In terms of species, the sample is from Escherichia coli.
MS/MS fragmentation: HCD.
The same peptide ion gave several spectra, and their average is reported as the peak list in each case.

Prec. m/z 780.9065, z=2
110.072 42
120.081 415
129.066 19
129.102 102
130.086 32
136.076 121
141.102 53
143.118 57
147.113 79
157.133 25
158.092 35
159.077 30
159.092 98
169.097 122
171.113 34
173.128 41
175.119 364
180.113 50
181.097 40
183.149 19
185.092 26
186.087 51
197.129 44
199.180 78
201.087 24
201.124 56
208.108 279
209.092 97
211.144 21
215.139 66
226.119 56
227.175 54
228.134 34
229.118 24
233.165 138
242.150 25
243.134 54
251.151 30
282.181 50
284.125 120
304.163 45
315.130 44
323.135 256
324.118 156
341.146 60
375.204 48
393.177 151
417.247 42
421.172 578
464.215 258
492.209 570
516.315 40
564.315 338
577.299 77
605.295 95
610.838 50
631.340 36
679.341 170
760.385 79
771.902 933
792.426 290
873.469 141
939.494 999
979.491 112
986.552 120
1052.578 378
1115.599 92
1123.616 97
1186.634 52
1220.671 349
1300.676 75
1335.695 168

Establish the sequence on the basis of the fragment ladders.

A precursor at m/z 780.9065 with charge 2+ means a neutral mass of 1559.798 Da.

The y-ion series, read from the C-terminus, with a start of 19.018 (water plus a proton):
y1 175.119: +156.101 = R
y2 304.163: +129.044 = E
y3 417.247: +113.084 = L/I
y4 564.315: +147.068 = F
y5 679.341: +115.026 = D
y6 792.426: +113.085 = L/I
y7 939.494: +147.068 = F
y8 1052.578: +113.084 = L/I
y9 1123.616: +71.038 = A
y10 1220.671: +97.055 = P
y11 1335.695: +115.024 = D
Gap between the last y ion and the whole peptide (MH+): 225.11 = maybe P + Q; order not shown

b-ion series, N-terminus onward, starting at 1.007 (a proton):
b2 226.119: +225.112 = maybe P + Q; order not shown
b3 341.146: +115.027 = D

Putting the steps together: [225.112 Da]DPALFLDFLER. This is not a full sequence. Read L as L or I.

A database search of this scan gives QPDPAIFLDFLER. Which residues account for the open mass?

225.112 Da is QP, whose residues add up to 225.111.
Calculated mass 1559.798 Da; observed 1559.798 Da.

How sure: 99%
Assignments: 175.119 y1+; 304.163 y2+; 417.247 y3+; 564.315 y4+; 679.341 y5+; 792.426 y6+; 939.494 y7+; 1052.578 y8+; 1123.616 y9+; 1220.671 y10+; 610.838 y10++; 1335.695 y11+; 226.119 b2+; 341.146 b3+; 158.092 y1-NH3+; 208.108 b2-H2O+; 209.092 b2-NH3+; 323.135 b3-H2O+; 324.118 b3-NH3+; 421.172 b4-NH3+; 492.209 b5-NH3+; 605.295 b6-NH3+; 979.491 b9-H2O+; 771.902 parent-H2O++; 141.102 PA-CO internal; 169.097 PA internal; 201.124 LD-CO internal; 215.139 LE-CO internal; 229.118 LD internal; 243.134 LE internal; 282.181 PAI internal; 284.125 DPA internal; 120.081 immonium F